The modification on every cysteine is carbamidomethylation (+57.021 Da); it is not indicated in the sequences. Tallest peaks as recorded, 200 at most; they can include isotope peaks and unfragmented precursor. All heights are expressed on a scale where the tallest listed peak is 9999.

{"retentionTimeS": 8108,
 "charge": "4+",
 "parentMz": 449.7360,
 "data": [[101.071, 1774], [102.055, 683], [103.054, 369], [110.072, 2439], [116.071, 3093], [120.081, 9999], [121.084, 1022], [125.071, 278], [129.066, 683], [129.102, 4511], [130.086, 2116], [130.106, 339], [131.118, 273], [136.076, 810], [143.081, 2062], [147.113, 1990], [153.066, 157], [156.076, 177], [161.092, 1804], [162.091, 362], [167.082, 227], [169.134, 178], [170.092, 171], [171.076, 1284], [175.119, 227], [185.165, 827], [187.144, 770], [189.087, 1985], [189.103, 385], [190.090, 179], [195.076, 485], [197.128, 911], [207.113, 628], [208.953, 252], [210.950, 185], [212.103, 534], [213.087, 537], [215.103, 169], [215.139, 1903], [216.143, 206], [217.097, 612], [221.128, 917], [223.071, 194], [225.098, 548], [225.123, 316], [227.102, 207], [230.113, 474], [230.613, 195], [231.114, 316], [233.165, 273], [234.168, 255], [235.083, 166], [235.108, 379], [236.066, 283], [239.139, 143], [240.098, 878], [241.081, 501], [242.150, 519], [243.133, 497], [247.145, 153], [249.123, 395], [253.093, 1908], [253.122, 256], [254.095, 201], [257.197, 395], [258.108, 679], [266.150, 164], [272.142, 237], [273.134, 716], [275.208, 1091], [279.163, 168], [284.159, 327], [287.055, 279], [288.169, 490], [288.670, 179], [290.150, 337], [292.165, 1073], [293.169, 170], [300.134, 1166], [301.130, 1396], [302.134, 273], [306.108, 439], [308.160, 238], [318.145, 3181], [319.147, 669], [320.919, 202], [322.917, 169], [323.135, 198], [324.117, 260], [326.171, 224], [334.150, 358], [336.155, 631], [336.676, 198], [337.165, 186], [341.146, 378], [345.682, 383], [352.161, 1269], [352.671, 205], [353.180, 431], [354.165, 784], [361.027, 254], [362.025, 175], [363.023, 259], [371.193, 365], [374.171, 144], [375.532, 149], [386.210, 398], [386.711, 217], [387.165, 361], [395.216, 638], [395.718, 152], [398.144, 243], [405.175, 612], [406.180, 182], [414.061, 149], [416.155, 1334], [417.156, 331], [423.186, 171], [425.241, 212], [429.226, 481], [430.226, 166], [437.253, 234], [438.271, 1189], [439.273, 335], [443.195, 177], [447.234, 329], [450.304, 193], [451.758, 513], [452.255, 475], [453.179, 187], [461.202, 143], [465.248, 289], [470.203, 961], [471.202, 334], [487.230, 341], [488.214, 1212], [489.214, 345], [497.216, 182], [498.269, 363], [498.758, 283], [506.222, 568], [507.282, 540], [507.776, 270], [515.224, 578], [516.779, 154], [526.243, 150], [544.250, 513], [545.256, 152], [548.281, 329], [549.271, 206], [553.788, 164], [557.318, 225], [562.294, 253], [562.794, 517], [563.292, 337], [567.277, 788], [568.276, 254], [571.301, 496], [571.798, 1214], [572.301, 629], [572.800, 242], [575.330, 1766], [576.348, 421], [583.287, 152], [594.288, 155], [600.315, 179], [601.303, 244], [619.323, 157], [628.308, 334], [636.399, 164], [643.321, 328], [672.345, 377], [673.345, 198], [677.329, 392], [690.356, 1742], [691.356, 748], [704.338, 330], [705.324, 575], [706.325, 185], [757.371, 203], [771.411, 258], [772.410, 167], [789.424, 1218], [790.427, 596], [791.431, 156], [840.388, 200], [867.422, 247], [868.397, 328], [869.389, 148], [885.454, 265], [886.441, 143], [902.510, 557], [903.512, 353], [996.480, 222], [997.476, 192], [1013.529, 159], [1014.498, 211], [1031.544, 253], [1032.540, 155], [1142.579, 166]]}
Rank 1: STFSTLQELVDHYKK 0.99
Modifications: none | Formula: C81H126N20O26 | Mass error: -0.2 ppm | Protein: Tyrosine-protein kinase HCK (HCK, P08631) | Protein positions: 214-228 | Order not shown by the fragments: S1-T2, T5-Q7
Fragment ions: imm(Q) (101.071), imm(E) (102.055), imm(H) (110.072), imm(F) (120.081), imm(F) 13C (121.084), y1-H2O (129.102), y1-NH3 (130.086), y1-H2O 13C (130.106), imm(Y) (136.076), y1 (147.113), a2 (161.092), b2-H2O (171.076), internal-TL-CO (187.144), b2 (189.087), b2 13C (190.090), internal-TL-H2O (197.128), internal-FS-CO (207.113), internal-VD (215.103), internal-TL (215.139), internal-TL 13C (216.143), internal-FS-H2O (217.097), internal-TF-CO (221.128), internal-DH-CO (225.098), internal-EL-H2O (225.123), internal-QE-CO (230.113), internal-TF-H2O (231.114), internal-FS (235.108), internal-QE-H2O (240.098), internal-LQ (242.150), internal-EL (243.133), internal-TF (249.123), internal-DH (253.093), internal-DH 13C (254.095), y2-H2O (257.197), internal-QE (258.108), internal-HY-CO (273.134), y2 (275.208), y4(2+) (288.169), y4(2+) 13C (288.670), internal-YK (292.165), internal-YK 13C (293.169), internal-HY (301.130), internal-HY 13C (302.134), a3 (308.160), b3-H2O (318.145), b3-H2O 13C (319.147), b3 (336.155), y5-H2O(2+) (336.676), y5-NH3(2+) (337.165), y5(2+) (345.682), internal-VDH (352.161), internal-LQE-H2O (353.180), internal-LQE (371.193), y6-H2O(2+) (386.210), y6-H2O(2+) 13C (386.711), y6(2+) (395.216), y6(2+) 13C (395.718), b4-H2O (405.175), b4-H2O 13C (406.180), internal-DHY (416.155), internal-DHY 13C (417.156), b4 (423.186), internal-HYK (429.226), internal-STLQ (430.226), y3 (438.271), y3 13C (439.273), y7(2+) (451.758), y7(2+) 13C (452.255), internal-LVDH (465.248), b5-H2O (506.222), internal-VDHY (515.224), internal-DHYK (544.250), internal-DHYK 13C (545.256), y4-H2O (557.318), y9-H2O(2+) (571.301), y9-NH3(2+) (571.798), y9-NH3(2+) 13C (572.301), y9-NH3(2+) 13C2 (572.800), y4 (575.330), y5-H2O (672.345), y5-H2O 13C (673.345), y5 (690.356), y5 13C (691.356), y6-H2O (771.411), y6-H2O 13C (772.410), y6 (789.424), y6 13C (790.427), y6 13C2 (791.431), y7 (902.510), y7 13C (903.512), y8 (1031.544), y8 13C (1032.540), y9-NH3 (1142.579)

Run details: Species: Homo sapiens. The sample: material: peripheral blood mononuclear cells; treatment: inflammatory stimulation plus dexamethasone; extract: nuclear proteins; method: Q Exactive LC-MS/MS. The digestion used trypsin. Frag. method: HCD.